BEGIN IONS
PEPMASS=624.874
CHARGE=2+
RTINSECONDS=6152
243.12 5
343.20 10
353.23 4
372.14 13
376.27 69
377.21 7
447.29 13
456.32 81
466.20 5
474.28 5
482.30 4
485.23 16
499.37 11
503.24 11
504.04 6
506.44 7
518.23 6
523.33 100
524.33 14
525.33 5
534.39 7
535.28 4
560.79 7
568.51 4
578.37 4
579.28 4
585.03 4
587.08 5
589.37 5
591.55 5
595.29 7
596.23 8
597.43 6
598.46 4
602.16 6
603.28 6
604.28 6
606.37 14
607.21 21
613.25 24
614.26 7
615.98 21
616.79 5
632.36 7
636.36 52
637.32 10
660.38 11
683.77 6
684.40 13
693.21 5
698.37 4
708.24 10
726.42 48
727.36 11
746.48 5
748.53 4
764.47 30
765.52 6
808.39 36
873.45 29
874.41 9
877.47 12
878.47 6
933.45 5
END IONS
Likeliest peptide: LEELQLFK[+229.1629]
Est. probability: 98%
Formula: C56[13C]4H98N11[15N]O16
Monoisotopic mass: 1247.7328 Da
Neutral mass: 1247.733 Da
Order not shown by the fragments: L1-E2
Interpreted peaks:
376.27	y1
523.33	y2
636.36	y3
764.47	y4
877.47	y5
243.12	b2
372.14	b3
485.23	b4
613.25	b5
726.42	b6
873.45	b7
746.48	y4-H2O
595.29	b5-H2O
596.23	b5-NH3
698.37	a6
615.98	precursor-H2O^2
377.21	y1 isotope
524.33	y2 isotope
614.26	b5 isotope
637.32	y3 isotope
727.36	b6 isotope
765.52	y4 isotope
874.41	b7 isotope
878.47	y5 isotope

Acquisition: The sample analysed here came from Homo sapiens. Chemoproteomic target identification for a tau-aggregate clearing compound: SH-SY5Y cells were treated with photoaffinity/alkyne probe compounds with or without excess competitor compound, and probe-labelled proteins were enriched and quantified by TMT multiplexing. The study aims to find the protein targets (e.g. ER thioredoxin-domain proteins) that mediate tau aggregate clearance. Conditions of this sample: strain: SH-SY5Y; material: cell lysate; extract: streptavidin enrichment of probe-labelled proteins. Digest: trypsin. Recorded with CID fragmentation (instrument: Orbitrap Fusion Lumos). Expect fragment mass errors of up to 0.5 m/z.